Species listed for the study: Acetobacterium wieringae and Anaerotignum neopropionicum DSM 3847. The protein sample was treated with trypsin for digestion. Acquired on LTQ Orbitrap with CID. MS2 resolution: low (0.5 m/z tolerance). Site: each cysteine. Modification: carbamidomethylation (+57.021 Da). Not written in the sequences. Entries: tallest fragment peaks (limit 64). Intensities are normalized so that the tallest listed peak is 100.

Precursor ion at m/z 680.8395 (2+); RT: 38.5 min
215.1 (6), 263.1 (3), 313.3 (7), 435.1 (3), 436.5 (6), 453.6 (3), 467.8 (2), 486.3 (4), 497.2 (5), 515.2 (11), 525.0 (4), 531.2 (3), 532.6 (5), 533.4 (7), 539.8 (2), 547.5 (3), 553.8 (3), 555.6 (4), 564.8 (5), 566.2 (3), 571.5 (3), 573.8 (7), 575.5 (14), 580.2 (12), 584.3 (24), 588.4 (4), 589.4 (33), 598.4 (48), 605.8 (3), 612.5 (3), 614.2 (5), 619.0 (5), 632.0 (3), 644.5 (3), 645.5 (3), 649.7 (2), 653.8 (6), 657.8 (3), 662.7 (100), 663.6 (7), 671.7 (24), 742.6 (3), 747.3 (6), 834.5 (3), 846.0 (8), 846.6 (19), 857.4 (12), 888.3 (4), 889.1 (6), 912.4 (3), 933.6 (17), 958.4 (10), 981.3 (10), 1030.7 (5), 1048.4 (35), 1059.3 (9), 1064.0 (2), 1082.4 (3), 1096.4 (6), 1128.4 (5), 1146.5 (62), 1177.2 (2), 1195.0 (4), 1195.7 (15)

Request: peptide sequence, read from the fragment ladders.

Precursor m/z = 680.8395, charge = 2+, neutral mass = 1359.664 Da.

y-ion ladder, read starting at the C-terminus, from H2O plus a proton (19.018):
y2 313.3: +294.3 = perhaps F + F, or F + M(+15.99), or M + Y, or M(+15.99) + M(+15.99) (order unknown)
y4 515.2: +201.9 = perhaps A + M, or D + S, or T + T (order unknown)
y5 614.2: +99.0 = V
y7 857.4: +243.2 = perhaps D + K/Q, or E + N, or G + W, or R + S (order unknown)
y8 958.4: +101.0 = T
y9 1059.3: +100.9 = T
y10 1146.5: +87.2 = S
MH+ minus the last y ion: 214.2 = perhaps D + V, or L/I + T (order unknown)

The b-ion series, read from the N-terminus, with a start of 1.007 (one proton):
b2 215.1: +214.1 = perhaps D + V, or L/I + T (order unknown)
b? 747.3: +532.2 = a gap of unknown composition
b? 846.6: +99.3 = V
b? 933.6: +87.0 = S
b? 1048.4: +114.8 = D
b? 1195.7: +147.3 = F
Gap between the last b ion and the whole peptide (MH+, less water): 147.0 = F

What the steps support is <gap 214.1>STT<gap 243.2>VSDFF; they leave the rest open.

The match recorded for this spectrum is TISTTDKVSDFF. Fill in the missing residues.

The gap of 214.1 is TI, calculated 214.132.
The gap of 243.2 is DK, calculated 243.122.
Peptide mass: 1359.656 Da (calculated).

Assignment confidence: 99%
Explained peaks: 215.1 [b2] | 313.3 [y2] | 486.3 [b5-H2O] | 497.2 [y4-H2O] | 515.2 [y4] | 573.8 [y10++] | 589.4 [b11-H2O++] | 598.4 [b11++] | 614.2 [y5] | 671.7 [prec-H2O++] | 747.3 [b7] | 846.6 [b8] | 857.4 [y7] | 933.6 [b9] | 958.4 [y8] | 1048.4 [b10] | 1059.3 [y9] | 1146.5 [y10] | 1195.7 [b11]